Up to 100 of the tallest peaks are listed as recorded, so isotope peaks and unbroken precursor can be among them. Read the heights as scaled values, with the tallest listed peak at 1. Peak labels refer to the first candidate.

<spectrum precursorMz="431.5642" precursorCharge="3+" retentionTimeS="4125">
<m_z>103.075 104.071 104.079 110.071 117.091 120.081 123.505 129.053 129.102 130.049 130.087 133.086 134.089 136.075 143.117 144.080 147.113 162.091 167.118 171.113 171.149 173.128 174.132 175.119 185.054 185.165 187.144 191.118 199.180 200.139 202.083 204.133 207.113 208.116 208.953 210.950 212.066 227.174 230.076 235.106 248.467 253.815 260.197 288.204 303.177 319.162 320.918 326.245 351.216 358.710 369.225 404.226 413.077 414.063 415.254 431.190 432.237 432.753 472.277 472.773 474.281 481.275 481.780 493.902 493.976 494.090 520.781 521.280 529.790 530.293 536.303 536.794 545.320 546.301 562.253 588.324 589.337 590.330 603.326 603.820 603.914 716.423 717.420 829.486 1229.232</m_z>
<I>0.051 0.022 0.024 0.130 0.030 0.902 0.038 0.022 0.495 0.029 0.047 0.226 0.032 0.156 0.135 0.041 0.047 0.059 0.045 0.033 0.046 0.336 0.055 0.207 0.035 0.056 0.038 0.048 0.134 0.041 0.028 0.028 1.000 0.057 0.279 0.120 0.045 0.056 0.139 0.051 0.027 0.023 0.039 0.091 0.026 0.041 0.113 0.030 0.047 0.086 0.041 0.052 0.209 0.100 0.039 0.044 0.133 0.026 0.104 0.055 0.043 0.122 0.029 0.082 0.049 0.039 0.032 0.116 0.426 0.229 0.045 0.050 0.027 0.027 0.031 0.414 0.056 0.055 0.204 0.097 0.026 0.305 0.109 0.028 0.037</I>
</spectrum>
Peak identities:
ion	m/z
y1 +R	175.119
y2 +I	288.204
y3 +W	474.281
y4 +N	588.324
y5 +K	716.423
y5++	358.710
y6++ +I	415.254
y7++ +N	472.277
y8++ +D	529.790
y9++ +F	603.326
b2 +SF	235.106
y8-H2O++	520.781
y8-NH3++	521.280
a2	207.113
internal-DN-CO	202.083
internal-DN	230.076
immonium F	120.081
a2 isotope	208.116
y8++ isotope	530.293
Possible peptides:
1. SFDNIKNWIR | confident, 99%
Theoretical neutral mass: 1291.6673 Da; Mass error: +2.7 ppm; Source protein: Ras-related protein Rab-8B (RAB8B, Q92930); Location: 95-104; Organism: Homo sapiens

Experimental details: Sample species: Homo sapiens. Recorded for this sample: clinical group: acute myeloid leukemia; method: Q Exactive LC-MS/MS. The digestion used trypsin. Fragmented using HCD.